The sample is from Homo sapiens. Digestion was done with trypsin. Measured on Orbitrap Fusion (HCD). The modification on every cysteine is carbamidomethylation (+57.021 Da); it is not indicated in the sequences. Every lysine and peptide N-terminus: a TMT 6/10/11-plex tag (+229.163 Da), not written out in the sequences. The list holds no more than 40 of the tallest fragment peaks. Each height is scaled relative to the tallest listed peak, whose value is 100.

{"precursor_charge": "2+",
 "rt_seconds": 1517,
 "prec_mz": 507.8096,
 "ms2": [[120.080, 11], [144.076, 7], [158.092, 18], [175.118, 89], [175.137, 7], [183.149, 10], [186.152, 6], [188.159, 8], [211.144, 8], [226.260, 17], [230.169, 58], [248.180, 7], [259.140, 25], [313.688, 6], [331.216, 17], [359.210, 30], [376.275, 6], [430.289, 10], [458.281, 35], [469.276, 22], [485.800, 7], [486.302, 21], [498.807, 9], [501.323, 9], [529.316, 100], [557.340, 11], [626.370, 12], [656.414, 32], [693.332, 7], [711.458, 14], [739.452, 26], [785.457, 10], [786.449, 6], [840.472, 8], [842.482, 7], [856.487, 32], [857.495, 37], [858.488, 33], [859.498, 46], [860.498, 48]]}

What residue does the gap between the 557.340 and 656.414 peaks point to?
The spacing of 99.074 matches valine (V), whose residue mass is 99.068.

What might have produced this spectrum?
{"EVAPITR": "99%"}

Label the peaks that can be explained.
y1-NH3 at 158.092, y1 at 175.118, PI-CO internal at 183.149, PI internal at 211.144, cleaved tag at 230.169, y2-NH3 at 259.140, a1 at 331.216, b1 at 359.210, a2 at 430.289, b2 at 458.281, y4-NH3 at 469.276, y4 at 486.302, precursor-H2O++ at 498.807, a3 at 501.323, b3 at 529.316, y5 at 557.340, b4 at 626.370, y6 at 656.414, a5 at 711.458, b5 at 739.452

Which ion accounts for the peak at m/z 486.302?
m/z 486.302 is due to y4, that is, the last 4 residues (PITR), charge 1+.

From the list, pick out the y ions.
y1, y4, y5 and y6.